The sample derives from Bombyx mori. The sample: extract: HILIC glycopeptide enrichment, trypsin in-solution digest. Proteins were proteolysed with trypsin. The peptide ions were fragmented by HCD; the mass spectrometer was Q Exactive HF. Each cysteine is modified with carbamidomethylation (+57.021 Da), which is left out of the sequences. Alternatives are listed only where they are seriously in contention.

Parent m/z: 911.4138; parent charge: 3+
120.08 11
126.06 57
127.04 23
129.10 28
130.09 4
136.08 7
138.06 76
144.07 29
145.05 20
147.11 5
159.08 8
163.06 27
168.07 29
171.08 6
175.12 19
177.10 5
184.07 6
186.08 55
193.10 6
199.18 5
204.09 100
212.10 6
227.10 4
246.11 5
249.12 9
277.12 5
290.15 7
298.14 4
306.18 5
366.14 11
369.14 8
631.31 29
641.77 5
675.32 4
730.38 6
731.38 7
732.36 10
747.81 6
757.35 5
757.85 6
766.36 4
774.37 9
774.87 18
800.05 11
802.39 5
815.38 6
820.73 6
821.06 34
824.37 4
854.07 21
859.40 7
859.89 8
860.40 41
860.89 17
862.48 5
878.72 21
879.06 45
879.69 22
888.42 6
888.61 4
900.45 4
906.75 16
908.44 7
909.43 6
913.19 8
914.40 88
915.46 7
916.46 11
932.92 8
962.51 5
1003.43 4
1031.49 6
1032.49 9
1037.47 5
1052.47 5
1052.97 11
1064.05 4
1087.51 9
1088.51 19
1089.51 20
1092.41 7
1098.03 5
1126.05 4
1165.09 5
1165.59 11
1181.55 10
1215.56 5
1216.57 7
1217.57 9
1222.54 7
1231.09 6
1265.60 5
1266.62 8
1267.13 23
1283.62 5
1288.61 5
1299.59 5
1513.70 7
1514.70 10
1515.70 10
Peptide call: TGSEGETTEEKAPEAGAGDGQVPETER
ID confidence: fairly high
Calculated monoisotopic mass: 2731.2057 Da
Intensity explained: 8%
Cleavages seen: 8 of 26
Species: Bombyx mori
Annotation: 159.08 -> b2 | 175.12 -> y1 | 246.11 -> b3 | 631.31 -> y5 | 730.38 -> y6 | 915.46 -> y8 | 1087.51 -> y10 | 1215.56 -> y12 | 1216.57 -> y12 13C | 1217.57 -> y12 13C2